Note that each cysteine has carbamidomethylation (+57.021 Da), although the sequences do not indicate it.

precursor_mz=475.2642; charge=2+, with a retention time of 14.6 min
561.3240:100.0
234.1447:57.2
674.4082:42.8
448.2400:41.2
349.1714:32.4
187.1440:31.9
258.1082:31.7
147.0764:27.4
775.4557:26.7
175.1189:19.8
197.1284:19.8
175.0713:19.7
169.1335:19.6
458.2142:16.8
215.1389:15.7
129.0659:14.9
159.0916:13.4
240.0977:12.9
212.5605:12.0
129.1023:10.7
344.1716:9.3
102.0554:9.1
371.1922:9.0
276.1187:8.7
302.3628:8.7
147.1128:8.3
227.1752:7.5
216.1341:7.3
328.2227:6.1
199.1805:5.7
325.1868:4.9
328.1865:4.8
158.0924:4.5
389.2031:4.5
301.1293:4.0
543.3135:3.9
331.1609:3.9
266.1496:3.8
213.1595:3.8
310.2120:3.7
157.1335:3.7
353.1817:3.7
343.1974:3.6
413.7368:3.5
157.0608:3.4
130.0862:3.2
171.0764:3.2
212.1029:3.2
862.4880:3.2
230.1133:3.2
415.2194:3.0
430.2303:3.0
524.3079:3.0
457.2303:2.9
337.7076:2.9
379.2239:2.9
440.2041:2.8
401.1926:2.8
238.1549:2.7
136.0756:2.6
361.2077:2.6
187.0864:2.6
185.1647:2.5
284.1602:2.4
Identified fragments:
ion	m/z
y1	147.1128
y2	234.1447
y3	349.1714
y4	448.2400
y5	561.3240
y6	674.4082
y6²⁺	337.7076
y7	775.4557
y8	862.4880
b2	175.0713
b3	276.1187
b4	389.2031
y1-H2O	129.1023
y1-NH3	130.0862
y2-H2O	216.1341
y3-H2O	331.1609
y4-H2O	430.2303
y5-H2O	543.3135
y7-H2O²⁺	379.2239
b2-H2O	157.0608
b3-H2O	258.1082
b4-H2O	371.1922
a2	147.0764
a4	361.2077
internal IV-CO	185.1647
internal TI-CO	187.1440
internal TI-H2O	197.1284
internal II-CO	199.1805
internal IV	213.1595
internal TI	215.1389
internal II	227.1752
internal TII-H2O	310.2120
internal IVD	328.1865
internal TII	328.2227
internal IVDS	415.2194
Peptide candidates:
1. SSTIIVDSK (prob. 99%)
Formula: C40H72N10O16
Error: +1.1 ppm
Share of listed intensity explained: 74%
Bonds covered: 8 of 8
Order not fixed by the main ion series: none

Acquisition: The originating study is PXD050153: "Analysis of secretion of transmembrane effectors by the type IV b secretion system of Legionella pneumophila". Organism of origin: Legionella pneumophila. Enzyme: trypsin. The spectra come from Q Exactive, and fragmentation was by HCD.